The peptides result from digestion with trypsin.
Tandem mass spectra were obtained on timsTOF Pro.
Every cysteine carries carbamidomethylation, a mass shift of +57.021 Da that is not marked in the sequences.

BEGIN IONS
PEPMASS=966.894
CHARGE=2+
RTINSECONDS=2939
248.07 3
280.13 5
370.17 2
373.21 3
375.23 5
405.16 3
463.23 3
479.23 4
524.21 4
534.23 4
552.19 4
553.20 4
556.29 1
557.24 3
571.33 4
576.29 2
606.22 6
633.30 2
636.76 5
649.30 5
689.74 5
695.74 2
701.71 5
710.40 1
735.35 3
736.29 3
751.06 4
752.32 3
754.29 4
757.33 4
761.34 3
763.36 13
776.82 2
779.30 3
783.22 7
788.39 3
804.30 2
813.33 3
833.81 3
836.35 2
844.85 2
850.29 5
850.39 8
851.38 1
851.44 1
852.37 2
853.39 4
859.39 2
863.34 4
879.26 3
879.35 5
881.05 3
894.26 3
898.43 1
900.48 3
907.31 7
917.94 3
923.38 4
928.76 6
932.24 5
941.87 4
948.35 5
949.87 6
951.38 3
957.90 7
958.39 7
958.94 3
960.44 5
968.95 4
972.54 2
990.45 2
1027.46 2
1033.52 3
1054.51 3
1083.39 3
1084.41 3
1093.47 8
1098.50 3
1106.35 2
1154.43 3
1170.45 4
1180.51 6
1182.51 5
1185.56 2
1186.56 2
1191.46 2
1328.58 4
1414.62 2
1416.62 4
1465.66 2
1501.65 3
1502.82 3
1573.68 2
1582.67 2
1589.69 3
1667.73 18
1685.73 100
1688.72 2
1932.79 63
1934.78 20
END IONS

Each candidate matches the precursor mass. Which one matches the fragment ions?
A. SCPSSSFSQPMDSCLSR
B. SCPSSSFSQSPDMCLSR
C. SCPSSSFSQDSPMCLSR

Choice C, SCPSSSFSQDSPMCLSR. b and y ions that find a matching peak: 9 for A, 9 for B and 13 for C.

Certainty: very high
Annotated peaks: 375.23 = y3, 763.36 = y6, 850.39 = y7, 1093.47 = y9, 1180.51 = y10, 1414.62 = y12, 1501.65 = y13, 1685.73 = y15, 923.38 = y16++, 248.07 = b2, 606.22 = b6, 1083.39 = b10, 1170.45 = b11, 1667.73 = y15-H2O, 957.90 = precursor-H2O++, 958.39 = precursor-NH3++, 1932.79 = precursor, 405.16 = MCL internal